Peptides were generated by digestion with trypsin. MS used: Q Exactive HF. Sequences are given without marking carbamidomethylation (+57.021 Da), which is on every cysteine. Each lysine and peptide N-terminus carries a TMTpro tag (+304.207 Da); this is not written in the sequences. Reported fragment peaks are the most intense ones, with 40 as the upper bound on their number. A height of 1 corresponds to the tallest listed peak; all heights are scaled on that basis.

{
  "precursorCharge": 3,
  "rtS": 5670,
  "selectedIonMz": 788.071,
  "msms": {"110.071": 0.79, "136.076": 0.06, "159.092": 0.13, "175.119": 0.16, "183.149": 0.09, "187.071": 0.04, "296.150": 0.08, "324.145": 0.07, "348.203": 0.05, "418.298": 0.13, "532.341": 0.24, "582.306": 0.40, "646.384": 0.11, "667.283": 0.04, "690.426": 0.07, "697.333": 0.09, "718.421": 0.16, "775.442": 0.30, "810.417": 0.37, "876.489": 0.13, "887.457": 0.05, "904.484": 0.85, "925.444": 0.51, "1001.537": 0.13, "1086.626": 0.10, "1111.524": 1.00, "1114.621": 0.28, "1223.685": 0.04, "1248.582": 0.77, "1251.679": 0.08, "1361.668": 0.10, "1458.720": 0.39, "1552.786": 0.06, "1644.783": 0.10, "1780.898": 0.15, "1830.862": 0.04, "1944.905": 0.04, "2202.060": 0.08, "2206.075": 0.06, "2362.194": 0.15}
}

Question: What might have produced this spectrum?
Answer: LNWGEPIHWDLDMYIR
Conf.: 0.99

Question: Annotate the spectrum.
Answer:
| m/z | ion |
|---|---|
| 110.071 | Imm-H |
| 136.076 | Imm-Y |
| 159.092 | Imm-W |
| 175.119 | y1 |
| 187.071 | internal-GE |
| 296.150 | internal-HW-CO |
| 324.145 | internal-HW |
| 348.203 | internal-PIH |
| 418.298 | b1 |
| 532.341 | b2 |
| 582.306 | y4 |
| 690.426 | a3 |
| 697.333 | y5 |
| 718.421 | b3 |
| 775.442 | b4 |
| 810.417 | y6 |
| 876.489 | a5 |
| 887.457 | b5-NH3 |
| 904.484 | b5 |
| 925.444 | y7 |
| 1001.537 | b6 |
| 1086.626 | a7 |
| 1111.524 | y8 |
| 1114.621 | b7 |
| 1223.685 | a8 |
| 1248.582 | y9 |
| 1251.679 | b8 |
| 1361.668 | y10 |
| 1458.720 | y11 |
| 1552.786 | b10 |
| 1644.783 | y13 |
| 1780.898 | b12 |
| 1830.862 | y14 |
| 1944.905 | y15 |
| 2362.194 | parent |

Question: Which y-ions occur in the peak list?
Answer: y1, y4, y5, y6, y7, y8, y9, y10, y11, y13, y14 and y15.